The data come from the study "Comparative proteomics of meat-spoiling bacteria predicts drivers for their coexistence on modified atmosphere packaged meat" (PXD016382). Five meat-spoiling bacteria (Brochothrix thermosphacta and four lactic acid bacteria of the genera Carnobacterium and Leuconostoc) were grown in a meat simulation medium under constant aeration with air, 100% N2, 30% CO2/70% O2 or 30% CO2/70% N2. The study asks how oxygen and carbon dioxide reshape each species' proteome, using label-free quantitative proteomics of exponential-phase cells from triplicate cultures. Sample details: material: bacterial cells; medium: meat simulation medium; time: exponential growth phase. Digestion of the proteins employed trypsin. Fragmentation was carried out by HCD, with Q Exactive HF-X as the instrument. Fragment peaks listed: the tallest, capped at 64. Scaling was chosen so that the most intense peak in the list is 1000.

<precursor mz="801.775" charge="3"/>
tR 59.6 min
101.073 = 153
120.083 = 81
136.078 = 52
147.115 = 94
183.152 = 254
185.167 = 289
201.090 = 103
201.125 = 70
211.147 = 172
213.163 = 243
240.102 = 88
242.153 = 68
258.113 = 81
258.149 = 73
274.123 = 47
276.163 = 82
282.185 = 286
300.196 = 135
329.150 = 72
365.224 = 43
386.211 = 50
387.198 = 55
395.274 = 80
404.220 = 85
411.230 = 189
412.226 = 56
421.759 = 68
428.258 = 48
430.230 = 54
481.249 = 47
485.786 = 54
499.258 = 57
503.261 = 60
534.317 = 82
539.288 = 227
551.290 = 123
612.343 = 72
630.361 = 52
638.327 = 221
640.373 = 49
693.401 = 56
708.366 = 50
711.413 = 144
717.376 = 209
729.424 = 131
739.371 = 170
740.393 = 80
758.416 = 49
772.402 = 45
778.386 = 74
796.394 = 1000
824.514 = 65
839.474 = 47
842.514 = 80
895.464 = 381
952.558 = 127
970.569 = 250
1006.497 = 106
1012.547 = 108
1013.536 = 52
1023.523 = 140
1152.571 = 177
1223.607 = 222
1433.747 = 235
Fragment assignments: 147.115 (y1 +K); 404.220 (y3 +QE); 551.290 (y4 +F); 638.327 (y5 +S); 739.371 (y6 +T); 796.394 (y7 +G); 895.464 (y8 +V); 1023.523 (y9 +Q); 1152.571 (y10 +E); 1223.607 (y11 +A); 1433.747 (y13 +PL); 717.376 (y13(2+)); 213.163 (b2 +VL); 300.196 (b3 +S); 729.424 (b8); 842.514 (b9 +L); 970.569 (b10 +Q); 258.149 (y2-18); 386.211 (y3-18); 778.386 (y7-18); 1006.497 (y9-17); 503.261 (y9-18(2+)); 708.366 (y13-18(2+)); 772.402 (y14-18(2+)); 282.185 (b3-18); 395.274 (b4-18); 640.373 (b7-18); 711.413 (b8-18); 952.558 (b10-18); 185.167 (a2); 183.152 (int PL-28); 201.090 (int AE); 201.125 (int LS); 211.147 (int PL); 240.102 (int EQ-18); 242.153 (int LQ); 258.113 (int EQ); 329.150 (int AEQ); 411.230 (int PLAE); 539.288 (int PLAEQ); 101.073 (immonium Q); 120.083 (immonium F)
Leading candidate: VLSLGSTALQPLAEQVGTSFQEK
Assignment confidence: 0.99
Modified residues: none
Chemical formula: C106H175N27O36
Calculated mass: 2402.2693 Da
Cleavages seen: 15 of 22
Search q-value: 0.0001
Measured neutral mass: 2402.303 Da
Stretches of unproven order: V1-L2, L4-A8, P11-L12, Q21-E22